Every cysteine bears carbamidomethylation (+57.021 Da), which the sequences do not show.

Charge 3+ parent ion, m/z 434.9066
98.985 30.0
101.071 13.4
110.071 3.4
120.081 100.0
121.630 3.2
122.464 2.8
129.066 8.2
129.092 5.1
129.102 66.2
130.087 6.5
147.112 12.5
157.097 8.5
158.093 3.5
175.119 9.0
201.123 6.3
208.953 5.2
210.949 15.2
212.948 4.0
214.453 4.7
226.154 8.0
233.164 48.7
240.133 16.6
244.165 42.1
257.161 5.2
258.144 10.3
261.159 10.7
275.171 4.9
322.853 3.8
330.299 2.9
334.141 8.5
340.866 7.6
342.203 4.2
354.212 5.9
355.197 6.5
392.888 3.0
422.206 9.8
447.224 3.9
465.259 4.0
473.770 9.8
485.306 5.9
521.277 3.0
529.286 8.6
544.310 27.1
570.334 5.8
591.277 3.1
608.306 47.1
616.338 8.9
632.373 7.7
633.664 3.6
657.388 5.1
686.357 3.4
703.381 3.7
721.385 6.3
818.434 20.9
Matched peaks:
y1	147.112
y2	244.165
y4	485.306
y5	632.373
y7	818.434
y8++	473.770
y11++	616.338
b2	129.066
y1-H2O	129.102
y1-NH3	130.087
y2-H2O	226.154
y3-H2O	354.212
y3-NH3	355.197
y8-NH3++	465.259
y9-H2O++	529.286
a2	101.071
internal GEF	334.141
internal GEFL	447.224
immonium F	120.081
ID: AGVEKGEFLQPK 99%
Chemical formula: C59H95N15O18
Theoretical neutral mass: 1301.6980 Da
Intensity explained: 51%
From protein: Histone H1 (ASPBRDRAFT_37544, A0A1L9V334)
Position in protein: 78-89
Organism: Aspergillus brasiliensis
Measured neutral mass: 1301.698 Da

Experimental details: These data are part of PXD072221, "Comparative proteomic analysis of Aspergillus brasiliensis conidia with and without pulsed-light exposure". The sample originates from Aspergillus brasiliensis CBS 101740. Recorded for this sample: strain: CBS 101740; material: conidia; treatment: pulsed light; dose: 1.24 J/cm2. The peptides come from proteins digested with trypsin. Spectrometer: Q Exactive HF.